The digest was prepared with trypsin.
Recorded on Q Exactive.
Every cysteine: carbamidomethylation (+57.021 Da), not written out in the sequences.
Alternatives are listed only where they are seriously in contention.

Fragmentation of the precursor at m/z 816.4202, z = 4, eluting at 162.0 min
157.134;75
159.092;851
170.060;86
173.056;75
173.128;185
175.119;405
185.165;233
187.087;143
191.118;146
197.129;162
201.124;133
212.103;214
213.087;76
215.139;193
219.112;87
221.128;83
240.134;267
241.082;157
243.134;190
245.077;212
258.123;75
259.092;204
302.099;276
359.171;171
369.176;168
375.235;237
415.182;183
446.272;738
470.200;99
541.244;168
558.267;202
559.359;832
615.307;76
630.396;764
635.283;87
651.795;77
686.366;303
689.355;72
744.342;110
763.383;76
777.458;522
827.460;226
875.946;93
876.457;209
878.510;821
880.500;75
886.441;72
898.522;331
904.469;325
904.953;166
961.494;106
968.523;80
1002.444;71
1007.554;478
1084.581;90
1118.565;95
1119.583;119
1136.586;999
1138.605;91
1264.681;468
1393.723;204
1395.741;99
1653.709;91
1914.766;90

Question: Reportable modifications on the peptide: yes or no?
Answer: Modifications to report: none.

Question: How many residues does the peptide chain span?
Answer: The peptide is 29 residues long.

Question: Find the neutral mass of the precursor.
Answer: 3261.652 Da = 4 × (m/z − 1.00728).

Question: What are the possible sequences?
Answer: VLKPNFGAAWEEIGDELEKEETFALATVR, secure

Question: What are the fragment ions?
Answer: 159.092 -> imm W; 173.056 -> internal-GD; 173.128 -> internal-TV-CO; 175.119 -> y1; 185.165 -> a2; 191.118 -> internal-FA-CO; 201.124 -> internal-TV; 212.103 -> internal-PN; 215.139 -> internal-EI-CO; 219.112 -> internal-FA; 241.082 -> internal-EE-H2O; 243.134 -> internal-EI; 245.077 -> internal-DE; 258.123 -> internal-AW; 259.092 -> internal-EE; 302.099 -> internal-GDE; 359.171 -> internal-PNF; 375.235 -> y3; 415.182 -> internal-EIGD; 446.272 -> y4; 558.267 -> internal-PNFGAA; 559.359 -> y5; 630.396 -> y6; 763.383 -> y27 4+; 777.458 -> y7; 875.946 -> y15 2+; 878.510 -> y8; 880.500 -> b9-H2O; 898.522 -> b9; 904.469 -> y16 2+; 1007.554 -> y9; 1084.581 -> b10; 1118.565 -> y10-H2O; 1119.583 -> y10-NH3; 1136.586 -> y10; 1264.681 -> y11; 1393.723 -> y12